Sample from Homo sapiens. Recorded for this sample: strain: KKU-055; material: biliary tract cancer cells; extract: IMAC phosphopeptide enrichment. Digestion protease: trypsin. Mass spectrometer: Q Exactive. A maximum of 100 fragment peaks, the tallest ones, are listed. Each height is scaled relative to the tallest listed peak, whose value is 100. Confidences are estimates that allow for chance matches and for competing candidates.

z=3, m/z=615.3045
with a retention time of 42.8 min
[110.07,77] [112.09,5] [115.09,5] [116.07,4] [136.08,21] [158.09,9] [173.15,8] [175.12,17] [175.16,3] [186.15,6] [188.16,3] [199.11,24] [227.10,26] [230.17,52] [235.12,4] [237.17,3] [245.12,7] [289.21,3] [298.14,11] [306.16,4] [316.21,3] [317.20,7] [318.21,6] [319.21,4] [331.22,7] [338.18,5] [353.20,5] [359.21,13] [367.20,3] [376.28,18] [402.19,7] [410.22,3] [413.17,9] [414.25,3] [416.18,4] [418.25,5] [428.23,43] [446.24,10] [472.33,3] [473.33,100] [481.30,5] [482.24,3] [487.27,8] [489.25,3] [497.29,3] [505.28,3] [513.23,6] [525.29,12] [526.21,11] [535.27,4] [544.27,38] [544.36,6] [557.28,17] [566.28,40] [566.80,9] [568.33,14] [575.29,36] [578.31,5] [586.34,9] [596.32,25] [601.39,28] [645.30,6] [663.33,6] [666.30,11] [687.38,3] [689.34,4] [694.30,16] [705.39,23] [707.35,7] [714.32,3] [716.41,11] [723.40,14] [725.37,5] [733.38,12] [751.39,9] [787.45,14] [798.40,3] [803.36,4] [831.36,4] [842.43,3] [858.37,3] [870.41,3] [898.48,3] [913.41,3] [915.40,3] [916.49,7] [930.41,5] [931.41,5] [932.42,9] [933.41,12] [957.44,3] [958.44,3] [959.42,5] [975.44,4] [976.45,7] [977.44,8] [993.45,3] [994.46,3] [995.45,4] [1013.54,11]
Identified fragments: 376.28 -> y1 +K(+229.16), 473.33 -> y2 +P, 237.17 -> y2^2, 544.36 -> y3 +A, 601.39 -> y4 +G, 716.41 -> y5 +D, 787.45 -> y6 +A, 916.49 -> y7 +E, 1013.54 -> y8 +P, 359.21 -> b1 +(+229.16)-E, 526.21 -> b2 +S(+79.97), 694.30 -> b4 +PA, 831.36 -> b5 +H, 416.18 -> b5^2, 898.48 -> y7-H2O, 566.80 -> y9-H2O^2, 428.23 -> b2-H3PO4, 525.29 -> b3-H3PO4, 596.32 -> b4-H3PO4, 733.38 -> b5-H3PO4, 367.20 -> b5-H3PO4^2, 331.22 -> a1, 666.30 -> a4, 803.36 -> a5, 199.11 -> int PE-CO, 227.10 -> int PE, 235.12 -> int HP, 298.14 -> int PEA, 306.16 -> int PAH, 413.17 -> int PEAD, 110.07 -> H immonium, 230.17 -> whole tag
Proposed peptide: (+229.16)-ES(+79.97)PAHPEADGAPK(+229.16) (prob. 0.99)
Molecular formula: C71[13C]8H125N18[15N]2O28P | Monoisotopic mass: 1842.8919 Da | Mass error: -0.1 ppm | Share of listed intensity explained: 53% | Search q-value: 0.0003 | Protein's organism: Homo sapiens | Measured neutral mass: 1842.892 Da